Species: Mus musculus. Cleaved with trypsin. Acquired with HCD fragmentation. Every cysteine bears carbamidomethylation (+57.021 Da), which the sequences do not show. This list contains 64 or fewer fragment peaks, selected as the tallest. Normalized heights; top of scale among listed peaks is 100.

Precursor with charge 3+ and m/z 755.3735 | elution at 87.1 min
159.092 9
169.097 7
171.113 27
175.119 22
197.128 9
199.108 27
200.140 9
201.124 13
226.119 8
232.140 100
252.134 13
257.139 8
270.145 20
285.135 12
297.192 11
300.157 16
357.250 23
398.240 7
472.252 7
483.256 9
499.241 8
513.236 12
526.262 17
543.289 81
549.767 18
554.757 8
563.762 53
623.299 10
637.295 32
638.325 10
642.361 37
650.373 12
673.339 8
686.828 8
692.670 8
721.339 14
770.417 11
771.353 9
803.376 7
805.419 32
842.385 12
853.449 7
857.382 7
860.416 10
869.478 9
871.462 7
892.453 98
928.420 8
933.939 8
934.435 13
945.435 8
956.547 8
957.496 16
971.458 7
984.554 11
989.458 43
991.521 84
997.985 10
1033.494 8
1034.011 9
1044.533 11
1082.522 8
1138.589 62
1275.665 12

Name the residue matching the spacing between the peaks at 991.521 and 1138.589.
That is a gap of 147.068, so it matches phenylalanine (F) (residue mass 147.068).

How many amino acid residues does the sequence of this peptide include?
20 residues.

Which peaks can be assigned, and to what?
internal PA 169.097
a(2) 171.113
y(1) 175.119
internal VP 197.128
b(2) 199.108
internal AK 200.140
y(2) 232.140
b(3)-18 252.134
internal FH-28 257.139
b(3) 270.145
internal FH 285.135
internal PAK 297.192
b(4) 398.240
y(5)-17 526.262
y(5) 543.289
b(10)-18(2+) 554.757
b(10)(2+) 563.762
b(11)(2+) 637.295
y(11)(2+) 638.325
y(6) 642.361
b(12)(2+) 686.828
b(13)-18(2+) 721.339
b(7) 771.353
y(7) 805.419
b(8) 842.385
y(15)-18(2+) 860.416
y(8) 892.453
y(16)(2+) 933.939
y(16)(2+)+i 934.435
b(9) 989.458
y(9) 991.521
y(17)(2+) 997.985
y(18)(2+) 1033.494
y(10) 1138.589

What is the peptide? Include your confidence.
TPAKEEDAFHFVSYVPVN[+0.9840]GR
Confidence in the match: almost certain

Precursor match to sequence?
Error in ppm: +3.4 (calculated m/z 755.3709).

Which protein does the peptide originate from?
Ubiquitin carboxyl-terminal hydrolase isozyme L5 (Uchl5, Q9WUP7), residues 155 to 174.

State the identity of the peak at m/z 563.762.
Ion: b(10)(2+). m/z: 563.762. Corresponds to the first 10 residues (TPAKEEDAFH), charge 2+.